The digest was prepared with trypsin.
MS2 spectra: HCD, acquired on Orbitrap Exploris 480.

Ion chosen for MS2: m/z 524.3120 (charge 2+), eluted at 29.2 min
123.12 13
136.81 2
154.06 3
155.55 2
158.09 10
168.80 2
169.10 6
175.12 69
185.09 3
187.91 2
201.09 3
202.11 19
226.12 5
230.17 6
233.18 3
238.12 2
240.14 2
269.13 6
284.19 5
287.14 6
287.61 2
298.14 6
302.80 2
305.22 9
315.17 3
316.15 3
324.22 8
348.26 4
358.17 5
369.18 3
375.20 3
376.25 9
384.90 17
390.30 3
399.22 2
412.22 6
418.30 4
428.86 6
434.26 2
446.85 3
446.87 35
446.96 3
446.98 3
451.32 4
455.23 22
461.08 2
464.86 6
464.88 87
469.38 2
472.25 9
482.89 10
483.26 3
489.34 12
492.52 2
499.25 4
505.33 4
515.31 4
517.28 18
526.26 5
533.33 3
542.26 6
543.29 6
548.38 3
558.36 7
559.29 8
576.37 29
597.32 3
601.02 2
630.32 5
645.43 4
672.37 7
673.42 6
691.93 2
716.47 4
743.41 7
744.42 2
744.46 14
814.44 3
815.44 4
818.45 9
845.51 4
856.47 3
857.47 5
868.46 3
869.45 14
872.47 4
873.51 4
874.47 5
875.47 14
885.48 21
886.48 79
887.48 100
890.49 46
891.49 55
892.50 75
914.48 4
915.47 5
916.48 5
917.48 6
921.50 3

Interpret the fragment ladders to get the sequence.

Precursor neutral mass is 1046.609 Da (m/z 524.3120, charge state 2+).

From a start of water plus a proton (19.018), the y ions read from the C-terminal end:
y1 175.12: +156.10 = R
y3 375.20: +200.08 = a gap (could be A + E, or C + P, in either order)
y4 472.25: +97.05 = P
y5 559.29: +87.04 = S
y6 672.37: +113.08 = L/I
From the final y ion to the full peptide (MH+): 375.25 = A with the terminal +304.21

Beginning at a proton (1.007), read the b ions from the N-terminus:
b1 376.25: +375.24 = A with the terminal +304.21
b2 489.34: +113.09 = L/I
b3 576.37: +87.03 = S
b4 673.42: +97.05 = P
b5 744.46: +71.04 = A
b6 873.51: +129.05 = E
End of the b ladder to MH+ - H2O: 156.10 = R

(tmtpro)-ALSPAER is the matched peptide, and its calculated mass is 1046.604 Da. Note that the steps do not separate L from I.

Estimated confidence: secure
Interpreted peaks:
y1+	175.12
b3+	576.37
y4-NH3+	455.23
b5+	744.46
b2+	489.34
y1-NH3+	158.09
y4+	472.25
cleaved tag	305.22
b1+	376.25
y5+	559.29
b3-H2O+	558.36
y6+	672.37
y2-NH3+	287.14
internal PAE	298.14
y5-NH3+	542.26
b4+	673.42
y3-NH3+	358.17
a6+	845.51
a4+	645.43
b6+	873.51
a5+	716.47
prec-H2O++	515.31
a1+	348.26
y3+	375.20
a3+	548.38